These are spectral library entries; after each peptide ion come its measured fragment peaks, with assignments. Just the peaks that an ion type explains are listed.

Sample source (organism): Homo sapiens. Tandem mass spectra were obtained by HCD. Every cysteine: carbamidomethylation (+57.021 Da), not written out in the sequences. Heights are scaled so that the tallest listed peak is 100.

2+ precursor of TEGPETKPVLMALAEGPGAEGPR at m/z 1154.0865
(127.086,4) [int GP-CO]
(155.082,5) [int GP]
(203.102,3) [a2]
(213.086,4) [b2-H2O]
(227.102,9) [int PE]
(230.150,14) [int TK]
(231.098,4) [b2]
(284.124,16) [int EGP]
(288.119,6) [b3]
(310.140,4) [int PET-H2O]
(310.212,4) [int PVL]
(328.151,6) [int PET]
(329.193,17) [y3]
(357.176,4) [a4]
(367.161,8) [b4-H2O]
(385.171,17) [b4]
(456.245,10) [int PETK]
(486.216,3) [a5]
(496.204,8) [b5-H2O]
(512.290,2) [int PVLMA]
(514.215,8) [b5]
(597.251,9) [b6-H2O]
(615.261,7) [b6]
(683.342,5) [y7]
(723.340,3) [y8-NH3]
(725.342,5) [b7-H2O]
(740.368,22) [y8]
(743.359,6) [b7]
(846.955,4) [y17²⁺]
(869.414,7) [y9]
(939.471,3) [b9]
(940.448,14) [y10]
(1053.537,9) [y11]
(1124.568,14) [y12]
(1255.611,18) [y13]
(1368.692,11) [y14]
(1467.763,5) [y15]
(1564.814,100) [y16]
Chance of being right: 99%

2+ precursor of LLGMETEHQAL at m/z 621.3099
(110.071,6) [H immonium]
(132.102,5) [y1]
(161.074,3) [int GM-CO]
(171.112,1) [int LG]
(189.068,4) [int GM]
(199.180,100) [a2]
(203.138,2) [y2]
(227.174,28) [b2]
(249.097,5) [int EH-H2O]
(266.123,13) [int HQ]
(267.107,3) [int EH]
(284.195,24) [b3]
(313.185,4) [y3-H2O]
(318.110,2) [int GME]
(331.196,2) [y3]
(337.159,2) [int HQA]
(368.155,4) [int TEH]
(377.155,2) [int EHQ-H2O]
(395.165,3) [int EHQ]
(466.201,2) [int EHQA]
(468.255,13) [y4]
(496.212,6) [int TEHQ]
(579.283,1) [y5-H2O]
(597.295,2) [y5]
(681.323,2) [y6-NH3]
(698.342,8) [y6]
(809.373,4) [y7-H2O]
(827.388,9) [y7]
(958.424,3) [y8]
(997.438,7) [y9-H2O]
(1015.446,30) [y9]
(1128.527,3) [y10]
Chance of being right: 99%

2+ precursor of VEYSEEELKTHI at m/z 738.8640
(102.055,18) [E immonium]
(110.072,26) [H immonium]
(136.076,97) [Y immonium]
(189.087,6) [int SE-CO]
(199.072,5) [int SE-H2O]
(201.124,99) [a2]
(217.082,14) [int SE]
(223.108,15) [int YS-CO]
(229.119,100) [b2]
(233.092,8) [int YS-H2O]
(239.114,20) [int TH]
(241.082,6) [int EE-H2O]
(242.187,9) [int LK]
(251.103,12) [int YS]
(251.150,4) [y2-H2O]
(259.093,15) [int EE]
(265.119,19) [int EY-CO]
(269.161,38) [y2]
(275.103,4) [int EY-H2O]
(293.114,4) [int EY]
(343.234,3) [int LKT]
(346.125,10) [int SEE]
(352.198,6) [y3-H2O]
(362.135,12) [int EYS-H2O]
(367.209,4) [int KTH]
(370.124,5) [int EEE-H2O]
(370.209,25) [y3]
(372.177,5) [int EEL]
(380.146,5) [int EYS]
(388.135,8) [int EEE]
(392.182,5) [b3]
(475.168,13) [int SEEE]
(480.294,6) [y4-H2O]
(498.304,21) [y4]
(509.189,5) [int EYSE]
(611.389,12) [y5]
(722.421,3) [y6-H2O]
(851.466,5) [y7-H2O]
(869.475,11) [y7]
(998.518,7) [y8]
(1067.537,3) [y9-H2O]
(1085.548,15) [y9]
(1248.611,5) [y10]
Chance of being right: 99%

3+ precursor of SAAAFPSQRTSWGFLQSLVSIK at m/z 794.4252
(101.071,3) [Q immonium]
(115.087,4) [int AA-CO]
(120.081,58) [F immonium]
(129.102,9) [y1-H2O]
(130.086,8) [y1-NH3]
(131.082,46) [a2]
(143.081,8) [int AA]
(147.113,19) [y1]
(159.077,81) [b2]
(159.091,9) [W immonium]
(173.128,7) [int SL-CO]
(185.092,19) [int PS]
(191.118,7) [int AF-CO]
(201.124,3) [int SL]
(212.103,9) [b3-H2O]
(219.112,3) [int AF]
(230.113,100) [b3]
(245.128,3) [int FP]
(260.196,4) [y2]
(273.155,10) [a4]
(283.140,21) [b4-H2O]
(290.150,4) [int AAF]
(300.194,2) [int SLV]
(301.150,54) [b4]
(332.159,11) [int FPS]
(347.229,20) [y3]
(403.197,11) [int AFPS]
(420.225,12) [a5]
(430.209,9) [b5-H2O]
(446.297,10) [y4]
(448.220,12) [b5]
(559.383,2) [y5]
(646.418,12) [y6]
(757.439,2) [y7-NH3]
(774.466,9) [y7]
(887.551,3) [y8]
(888.555,3) [y8 iso1]
(967.526,3) [y17²⁺]
(1091.642,9) [y10]
(1104.551,2) [b11]
Chance of being right: 99%

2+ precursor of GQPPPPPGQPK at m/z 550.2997
(101.071,2) [Q immonium]
(127.087,13) [int PG-CO]
(129.102,6) [y1-H2O]
(155.082,15) [int PG]
(167.118,8) [int PP-CO]
(168.077,11) [b2-H2O]
(186.088,7) [b2]
(195.113,13) [int PP]
(226.118,6) [int QP]
(252.135,6) [int PPG]
(255.146,2) [a3]
(263.653,2) [y5²⁺]
(265.130,2) [b3-H2O]
(266.114,40) [b3-NH3]
(283.140,26) [b3]
(312.179,20) [y6²⁺]
(349.187,1) [int PPPG]
(352.198,4) [a4]
(360.706,39) [y7²⁺]
(362.182,2) [b4-H2O]
(363.165,9) [b4-NH3]
(372.223,1) [y3]
(380.194,9) [b4]
(409.232,52) [y8²⁺]
(429.249,2) [y4]
(449.248,1) [y9-NH3²⁺]
(457.758,52) [y9²⁺]
(477.247,3) [b5]
(526.299,20) [y5]
(541.294,11) [prec-H2O²⁺]
(623.351,77) [y6]
(703.378,1) [y7-NH3]
(720.404,100) [y7]
(817.457,67) [y8]
(914.509,5) [y9]
Chance of being right: 95%

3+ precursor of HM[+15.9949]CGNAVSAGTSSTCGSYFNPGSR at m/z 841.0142
(110.072,8) [H immonium]
(127.087,21) [int PG-CO]
(136.076,8) [Y immonium]
(155.082,23) [int PG]
(159.077,8) [int SA]
(175.119,10) [y1]
(187.108,9) [int VS]
(285.102,9) [b2]
(344.121,16) [b6²⁺]
(399.199,10) [y4-NH3]
(416.226,100) [y4]
(428.167,12) [b8-H2O²⁺]
(437.173,10) [b8²⁺]
(463.685,10) [b9-H2O²⁺]
(501.202,8) [b10²⁺]
(530.268,43) [y5]
(551.724,8) [b11²⁺]
(586.236,11) [b12-H2O²⁺]
(616.197,12) [b5]
(677.337,58) [y6]
(687.234,43) [b6]
(722.304,13) [b7-CH4SO]
(758.307,9) [a7]
(786.302,65) [b7]
(855.321,13) [b8-H2O]
(873.334,21) [b8]
(927.431,29) [y8]
(944.371,24) [b9]
(1001.393,15) [b10]
(1102.445,9) [b11]
(1144.484,54) [y10]
(1189.471,8) [b12]
(1245.532,32) [y11]
(1332.563,23) [y12]
(1419.590,16) [y13]
Chance of being right: 99%